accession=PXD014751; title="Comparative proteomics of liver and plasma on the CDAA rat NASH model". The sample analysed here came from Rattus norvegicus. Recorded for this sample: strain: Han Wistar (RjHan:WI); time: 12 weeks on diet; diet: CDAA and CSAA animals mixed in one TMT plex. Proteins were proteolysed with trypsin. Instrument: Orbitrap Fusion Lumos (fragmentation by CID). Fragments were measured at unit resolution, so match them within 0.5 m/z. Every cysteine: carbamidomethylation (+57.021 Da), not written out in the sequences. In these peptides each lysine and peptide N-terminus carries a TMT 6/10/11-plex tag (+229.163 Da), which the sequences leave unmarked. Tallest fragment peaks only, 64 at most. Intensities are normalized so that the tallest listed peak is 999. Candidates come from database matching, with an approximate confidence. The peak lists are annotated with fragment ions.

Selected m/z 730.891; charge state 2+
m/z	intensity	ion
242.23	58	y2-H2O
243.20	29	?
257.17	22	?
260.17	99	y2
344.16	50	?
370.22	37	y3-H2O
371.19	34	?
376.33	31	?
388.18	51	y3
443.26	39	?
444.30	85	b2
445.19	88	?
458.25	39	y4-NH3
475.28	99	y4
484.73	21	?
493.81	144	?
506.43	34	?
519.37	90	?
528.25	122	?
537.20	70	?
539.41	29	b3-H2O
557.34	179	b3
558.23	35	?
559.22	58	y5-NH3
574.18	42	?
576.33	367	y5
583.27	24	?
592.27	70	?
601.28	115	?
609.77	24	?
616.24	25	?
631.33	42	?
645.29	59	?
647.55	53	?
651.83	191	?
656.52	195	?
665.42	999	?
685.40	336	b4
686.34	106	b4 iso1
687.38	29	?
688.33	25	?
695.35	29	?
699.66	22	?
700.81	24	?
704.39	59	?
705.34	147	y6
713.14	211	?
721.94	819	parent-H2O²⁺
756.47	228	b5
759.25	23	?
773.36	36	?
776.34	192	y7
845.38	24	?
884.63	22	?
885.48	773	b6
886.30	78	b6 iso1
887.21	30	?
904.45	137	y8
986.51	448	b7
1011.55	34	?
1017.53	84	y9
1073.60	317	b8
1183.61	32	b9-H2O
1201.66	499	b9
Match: DVLQAETSQQL
Conf.: very strong, 99%
Bond coverage: 8 of 10 | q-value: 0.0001 | From protein: Sorting nexin (Snx6, F7FPM8) | Observed mass: 1459.767 Da | Residues the ladder does not order: D1-V2, Q10-L11